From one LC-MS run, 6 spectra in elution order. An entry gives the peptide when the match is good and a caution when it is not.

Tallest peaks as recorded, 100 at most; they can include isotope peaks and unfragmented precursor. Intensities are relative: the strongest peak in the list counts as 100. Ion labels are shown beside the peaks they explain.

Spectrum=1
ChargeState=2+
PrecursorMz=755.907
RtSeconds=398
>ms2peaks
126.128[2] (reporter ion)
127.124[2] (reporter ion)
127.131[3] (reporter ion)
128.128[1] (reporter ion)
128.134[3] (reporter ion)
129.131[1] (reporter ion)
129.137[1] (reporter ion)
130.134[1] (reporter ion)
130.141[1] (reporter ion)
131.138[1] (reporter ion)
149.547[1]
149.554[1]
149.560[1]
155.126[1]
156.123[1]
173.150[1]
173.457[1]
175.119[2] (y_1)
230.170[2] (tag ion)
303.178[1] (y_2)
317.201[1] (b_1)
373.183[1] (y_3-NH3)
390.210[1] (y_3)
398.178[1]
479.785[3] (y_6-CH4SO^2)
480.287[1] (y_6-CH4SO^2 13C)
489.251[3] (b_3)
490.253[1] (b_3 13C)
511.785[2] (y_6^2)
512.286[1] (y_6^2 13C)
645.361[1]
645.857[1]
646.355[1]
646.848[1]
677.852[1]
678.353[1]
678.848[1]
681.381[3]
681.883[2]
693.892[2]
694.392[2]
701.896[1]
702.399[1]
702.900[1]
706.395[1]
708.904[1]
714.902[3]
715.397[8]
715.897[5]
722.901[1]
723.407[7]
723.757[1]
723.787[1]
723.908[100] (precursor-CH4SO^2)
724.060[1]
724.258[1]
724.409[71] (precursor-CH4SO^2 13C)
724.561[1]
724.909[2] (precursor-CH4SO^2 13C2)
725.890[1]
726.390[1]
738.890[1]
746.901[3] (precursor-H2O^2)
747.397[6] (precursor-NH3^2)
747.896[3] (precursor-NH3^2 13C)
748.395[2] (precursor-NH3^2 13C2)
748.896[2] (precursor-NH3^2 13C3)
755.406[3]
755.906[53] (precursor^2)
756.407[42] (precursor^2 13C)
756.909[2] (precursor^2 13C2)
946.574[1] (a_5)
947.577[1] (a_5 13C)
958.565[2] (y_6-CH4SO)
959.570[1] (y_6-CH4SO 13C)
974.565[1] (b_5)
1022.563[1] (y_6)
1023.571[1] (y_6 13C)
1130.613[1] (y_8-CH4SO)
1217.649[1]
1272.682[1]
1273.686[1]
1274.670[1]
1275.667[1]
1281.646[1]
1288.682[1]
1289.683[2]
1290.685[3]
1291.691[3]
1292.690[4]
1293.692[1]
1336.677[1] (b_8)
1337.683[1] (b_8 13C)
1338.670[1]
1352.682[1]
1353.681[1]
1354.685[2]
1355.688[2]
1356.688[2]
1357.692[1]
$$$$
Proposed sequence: (tmt)-SGDK(tmt)QM(ox)SQR - very likely, 90%

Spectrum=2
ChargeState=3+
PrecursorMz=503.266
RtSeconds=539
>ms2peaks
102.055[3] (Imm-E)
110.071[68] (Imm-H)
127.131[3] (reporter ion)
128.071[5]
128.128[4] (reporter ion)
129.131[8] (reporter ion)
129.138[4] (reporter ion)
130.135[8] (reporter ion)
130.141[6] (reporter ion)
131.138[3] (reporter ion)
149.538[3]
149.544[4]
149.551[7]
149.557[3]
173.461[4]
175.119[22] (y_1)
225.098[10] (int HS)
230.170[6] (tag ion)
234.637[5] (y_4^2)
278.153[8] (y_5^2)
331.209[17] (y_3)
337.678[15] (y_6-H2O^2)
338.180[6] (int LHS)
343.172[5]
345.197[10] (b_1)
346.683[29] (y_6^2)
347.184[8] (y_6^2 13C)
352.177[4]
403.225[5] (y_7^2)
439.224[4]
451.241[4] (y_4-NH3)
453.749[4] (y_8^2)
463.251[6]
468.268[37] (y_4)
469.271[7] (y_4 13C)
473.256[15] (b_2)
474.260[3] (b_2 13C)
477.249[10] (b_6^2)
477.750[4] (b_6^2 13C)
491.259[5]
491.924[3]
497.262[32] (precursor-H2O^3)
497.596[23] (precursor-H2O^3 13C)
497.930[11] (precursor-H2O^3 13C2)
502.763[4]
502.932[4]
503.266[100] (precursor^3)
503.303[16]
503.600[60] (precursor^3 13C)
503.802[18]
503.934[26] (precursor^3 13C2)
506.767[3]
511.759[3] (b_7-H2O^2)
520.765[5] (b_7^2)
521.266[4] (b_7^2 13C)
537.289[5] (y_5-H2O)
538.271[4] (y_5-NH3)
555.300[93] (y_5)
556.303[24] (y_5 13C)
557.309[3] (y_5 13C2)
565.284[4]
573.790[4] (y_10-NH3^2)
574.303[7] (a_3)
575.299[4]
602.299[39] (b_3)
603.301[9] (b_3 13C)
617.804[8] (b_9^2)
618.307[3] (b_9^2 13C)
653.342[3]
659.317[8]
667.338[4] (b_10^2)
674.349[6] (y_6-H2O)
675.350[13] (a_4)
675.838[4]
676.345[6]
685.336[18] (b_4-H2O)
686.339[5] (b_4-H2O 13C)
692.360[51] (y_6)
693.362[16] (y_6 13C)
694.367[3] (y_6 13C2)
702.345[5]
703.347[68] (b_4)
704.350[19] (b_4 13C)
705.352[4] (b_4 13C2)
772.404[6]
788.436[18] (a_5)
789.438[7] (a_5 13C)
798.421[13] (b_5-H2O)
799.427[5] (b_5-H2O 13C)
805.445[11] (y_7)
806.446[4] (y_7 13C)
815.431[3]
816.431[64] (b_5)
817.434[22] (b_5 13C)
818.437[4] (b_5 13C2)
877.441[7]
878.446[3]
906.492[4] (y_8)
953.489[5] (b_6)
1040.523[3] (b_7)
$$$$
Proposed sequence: (tmt)-DQETLHSHGVR - near certain, 99%

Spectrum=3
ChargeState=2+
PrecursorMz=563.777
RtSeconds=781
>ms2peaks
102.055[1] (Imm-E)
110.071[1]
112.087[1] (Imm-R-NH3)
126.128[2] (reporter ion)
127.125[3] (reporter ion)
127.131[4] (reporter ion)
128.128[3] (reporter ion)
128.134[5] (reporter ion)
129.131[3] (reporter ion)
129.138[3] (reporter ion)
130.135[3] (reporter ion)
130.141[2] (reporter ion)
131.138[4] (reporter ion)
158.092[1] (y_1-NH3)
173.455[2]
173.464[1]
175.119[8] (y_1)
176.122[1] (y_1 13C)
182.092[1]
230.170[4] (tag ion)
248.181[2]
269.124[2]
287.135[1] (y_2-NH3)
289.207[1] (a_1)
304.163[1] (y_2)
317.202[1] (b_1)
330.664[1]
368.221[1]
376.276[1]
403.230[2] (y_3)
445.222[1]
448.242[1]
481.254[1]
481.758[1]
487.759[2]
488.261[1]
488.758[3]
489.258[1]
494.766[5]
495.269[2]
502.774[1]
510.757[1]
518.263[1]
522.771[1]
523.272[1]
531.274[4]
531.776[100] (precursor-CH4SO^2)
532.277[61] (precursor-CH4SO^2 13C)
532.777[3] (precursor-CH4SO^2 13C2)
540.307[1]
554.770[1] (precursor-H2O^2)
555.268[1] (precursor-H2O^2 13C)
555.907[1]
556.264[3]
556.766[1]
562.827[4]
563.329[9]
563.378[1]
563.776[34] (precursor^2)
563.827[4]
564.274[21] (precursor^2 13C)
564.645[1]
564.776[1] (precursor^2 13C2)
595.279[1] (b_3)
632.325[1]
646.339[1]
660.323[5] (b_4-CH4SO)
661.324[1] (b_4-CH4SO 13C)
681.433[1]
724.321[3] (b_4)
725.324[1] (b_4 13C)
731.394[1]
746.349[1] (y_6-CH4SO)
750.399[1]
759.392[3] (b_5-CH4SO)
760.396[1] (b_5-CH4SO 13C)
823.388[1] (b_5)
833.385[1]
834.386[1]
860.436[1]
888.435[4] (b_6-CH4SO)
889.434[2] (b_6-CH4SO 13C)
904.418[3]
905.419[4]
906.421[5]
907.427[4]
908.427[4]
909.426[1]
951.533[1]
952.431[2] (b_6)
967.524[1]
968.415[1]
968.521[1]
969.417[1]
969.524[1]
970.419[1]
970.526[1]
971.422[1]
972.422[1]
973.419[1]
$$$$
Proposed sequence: (tmt)-SM(ox)MEVER - toss-up, 50%; else (tmt)-SMM(ox)EVER - toss-up, 40%
Too few site-determining ions to place the modification firmly.

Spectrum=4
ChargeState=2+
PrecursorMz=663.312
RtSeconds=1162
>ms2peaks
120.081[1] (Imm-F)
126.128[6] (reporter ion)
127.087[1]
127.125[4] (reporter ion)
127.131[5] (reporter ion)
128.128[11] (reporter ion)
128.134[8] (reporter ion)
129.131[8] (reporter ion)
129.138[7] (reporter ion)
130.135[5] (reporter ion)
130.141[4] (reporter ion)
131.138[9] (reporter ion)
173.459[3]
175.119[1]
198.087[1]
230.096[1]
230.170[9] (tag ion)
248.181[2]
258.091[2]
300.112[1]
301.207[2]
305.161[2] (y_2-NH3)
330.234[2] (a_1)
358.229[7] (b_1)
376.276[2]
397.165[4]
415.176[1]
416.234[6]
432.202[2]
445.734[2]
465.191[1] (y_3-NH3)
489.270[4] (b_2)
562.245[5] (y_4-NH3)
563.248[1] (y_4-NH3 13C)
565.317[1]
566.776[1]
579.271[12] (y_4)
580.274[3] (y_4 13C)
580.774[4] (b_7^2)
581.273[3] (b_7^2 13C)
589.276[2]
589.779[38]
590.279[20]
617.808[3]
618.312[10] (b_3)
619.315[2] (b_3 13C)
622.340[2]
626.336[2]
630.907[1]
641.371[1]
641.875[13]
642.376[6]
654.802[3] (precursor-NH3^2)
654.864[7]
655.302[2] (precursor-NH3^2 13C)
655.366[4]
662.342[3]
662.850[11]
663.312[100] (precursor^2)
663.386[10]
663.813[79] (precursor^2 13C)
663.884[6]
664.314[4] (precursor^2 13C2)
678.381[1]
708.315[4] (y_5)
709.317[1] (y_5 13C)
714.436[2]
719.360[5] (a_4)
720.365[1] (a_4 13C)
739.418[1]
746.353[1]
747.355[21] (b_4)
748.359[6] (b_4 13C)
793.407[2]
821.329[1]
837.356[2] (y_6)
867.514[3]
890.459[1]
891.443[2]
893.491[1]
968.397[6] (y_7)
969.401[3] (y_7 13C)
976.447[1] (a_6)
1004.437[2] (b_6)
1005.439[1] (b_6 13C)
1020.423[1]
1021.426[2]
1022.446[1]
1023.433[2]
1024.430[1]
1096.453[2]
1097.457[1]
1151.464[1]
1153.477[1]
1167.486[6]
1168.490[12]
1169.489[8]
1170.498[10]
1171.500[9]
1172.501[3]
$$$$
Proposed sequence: (tmt)-QMEEPC(cam)RF - near certain, 99%

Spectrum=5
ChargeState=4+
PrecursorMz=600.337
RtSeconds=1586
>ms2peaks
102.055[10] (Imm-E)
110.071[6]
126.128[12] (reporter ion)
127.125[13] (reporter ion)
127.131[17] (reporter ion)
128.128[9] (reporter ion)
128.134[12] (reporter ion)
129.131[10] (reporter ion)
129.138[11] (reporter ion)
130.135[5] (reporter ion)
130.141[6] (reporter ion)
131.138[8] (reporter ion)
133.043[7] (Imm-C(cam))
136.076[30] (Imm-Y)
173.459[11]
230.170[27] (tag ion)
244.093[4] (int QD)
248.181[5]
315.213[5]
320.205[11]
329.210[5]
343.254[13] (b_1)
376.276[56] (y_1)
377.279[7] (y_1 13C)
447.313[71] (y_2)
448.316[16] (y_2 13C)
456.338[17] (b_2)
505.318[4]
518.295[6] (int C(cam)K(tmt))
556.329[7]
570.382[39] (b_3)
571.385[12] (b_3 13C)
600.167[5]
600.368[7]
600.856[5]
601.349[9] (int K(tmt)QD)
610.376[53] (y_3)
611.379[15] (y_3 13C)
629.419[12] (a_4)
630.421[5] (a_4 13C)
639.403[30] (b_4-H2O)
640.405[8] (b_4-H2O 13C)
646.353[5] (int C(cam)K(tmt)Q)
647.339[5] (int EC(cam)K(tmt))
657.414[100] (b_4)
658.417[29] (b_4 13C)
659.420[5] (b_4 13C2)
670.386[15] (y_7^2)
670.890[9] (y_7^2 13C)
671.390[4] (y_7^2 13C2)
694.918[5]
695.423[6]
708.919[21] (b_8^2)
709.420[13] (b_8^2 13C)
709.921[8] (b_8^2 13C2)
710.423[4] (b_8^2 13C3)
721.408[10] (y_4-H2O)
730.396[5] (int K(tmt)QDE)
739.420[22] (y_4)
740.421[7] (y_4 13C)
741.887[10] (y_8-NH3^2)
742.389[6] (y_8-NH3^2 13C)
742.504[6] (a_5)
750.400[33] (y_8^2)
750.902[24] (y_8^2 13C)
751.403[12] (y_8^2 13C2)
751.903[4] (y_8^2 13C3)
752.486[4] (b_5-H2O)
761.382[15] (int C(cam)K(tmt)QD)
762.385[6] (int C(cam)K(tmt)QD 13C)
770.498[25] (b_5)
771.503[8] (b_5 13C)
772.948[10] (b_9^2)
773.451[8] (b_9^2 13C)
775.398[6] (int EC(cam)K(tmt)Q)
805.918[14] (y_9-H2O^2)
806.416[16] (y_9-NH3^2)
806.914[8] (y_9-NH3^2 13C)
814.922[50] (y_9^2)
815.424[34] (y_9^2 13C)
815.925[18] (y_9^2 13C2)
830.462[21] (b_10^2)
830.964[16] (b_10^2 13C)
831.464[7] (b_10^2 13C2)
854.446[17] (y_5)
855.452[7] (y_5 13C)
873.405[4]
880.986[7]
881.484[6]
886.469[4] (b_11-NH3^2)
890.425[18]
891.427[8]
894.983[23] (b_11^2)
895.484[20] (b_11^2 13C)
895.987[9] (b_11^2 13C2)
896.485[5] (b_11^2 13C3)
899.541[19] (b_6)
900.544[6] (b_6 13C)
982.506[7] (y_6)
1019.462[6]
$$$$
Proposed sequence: (tmt)-LLNSLEC(cam)K(tmt)QDEYAK(tmt) - near certain, 99%

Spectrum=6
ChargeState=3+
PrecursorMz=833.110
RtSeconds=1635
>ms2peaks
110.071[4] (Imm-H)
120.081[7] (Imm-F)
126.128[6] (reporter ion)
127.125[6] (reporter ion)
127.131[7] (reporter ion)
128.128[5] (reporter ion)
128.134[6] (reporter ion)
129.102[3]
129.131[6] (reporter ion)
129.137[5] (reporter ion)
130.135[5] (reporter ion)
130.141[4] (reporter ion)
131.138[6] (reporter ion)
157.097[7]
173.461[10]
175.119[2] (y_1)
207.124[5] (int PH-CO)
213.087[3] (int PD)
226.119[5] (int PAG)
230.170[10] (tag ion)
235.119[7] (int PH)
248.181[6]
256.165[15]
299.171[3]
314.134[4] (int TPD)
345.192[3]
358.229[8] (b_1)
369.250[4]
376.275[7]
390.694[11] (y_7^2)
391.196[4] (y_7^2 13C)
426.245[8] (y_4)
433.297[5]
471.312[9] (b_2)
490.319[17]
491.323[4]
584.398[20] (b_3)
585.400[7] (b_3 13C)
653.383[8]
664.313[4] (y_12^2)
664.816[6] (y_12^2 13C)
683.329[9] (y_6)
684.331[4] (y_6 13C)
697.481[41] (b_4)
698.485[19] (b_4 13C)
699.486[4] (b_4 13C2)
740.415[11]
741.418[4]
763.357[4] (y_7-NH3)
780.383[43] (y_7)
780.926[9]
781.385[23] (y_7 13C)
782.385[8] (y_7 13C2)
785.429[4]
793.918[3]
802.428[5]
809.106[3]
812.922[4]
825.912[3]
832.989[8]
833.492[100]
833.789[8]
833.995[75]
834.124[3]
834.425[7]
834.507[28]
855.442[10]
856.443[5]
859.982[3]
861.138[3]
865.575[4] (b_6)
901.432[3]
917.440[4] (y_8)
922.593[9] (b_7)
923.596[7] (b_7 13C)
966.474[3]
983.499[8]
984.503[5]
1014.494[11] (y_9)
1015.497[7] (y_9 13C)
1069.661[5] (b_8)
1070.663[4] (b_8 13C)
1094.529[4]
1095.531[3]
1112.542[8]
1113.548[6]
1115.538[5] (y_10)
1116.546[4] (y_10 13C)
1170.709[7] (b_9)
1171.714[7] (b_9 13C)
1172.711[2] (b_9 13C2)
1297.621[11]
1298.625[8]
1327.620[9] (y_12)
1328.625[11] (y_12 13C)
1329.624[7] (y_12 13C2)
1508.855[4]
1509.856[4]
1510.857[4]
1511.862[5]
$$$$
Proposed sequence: (tmt)-QILLPAGFTPDTPHPPC(cam)PPGR - near certain, 99%

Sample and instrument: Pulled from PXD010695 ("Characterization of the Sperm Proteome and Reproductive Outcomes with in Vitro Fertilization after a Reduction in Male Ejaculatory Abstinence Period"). The sample analysed here came from Homo sapiens. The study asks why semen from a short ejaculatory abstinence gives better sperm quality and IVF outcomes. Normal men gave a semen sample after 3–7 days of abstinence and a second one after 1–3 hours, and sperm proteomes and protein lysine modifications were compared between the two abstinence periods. The protease used was trypsin. Recorded with HCD fragmentation (instrument: Orbitrap Fusion).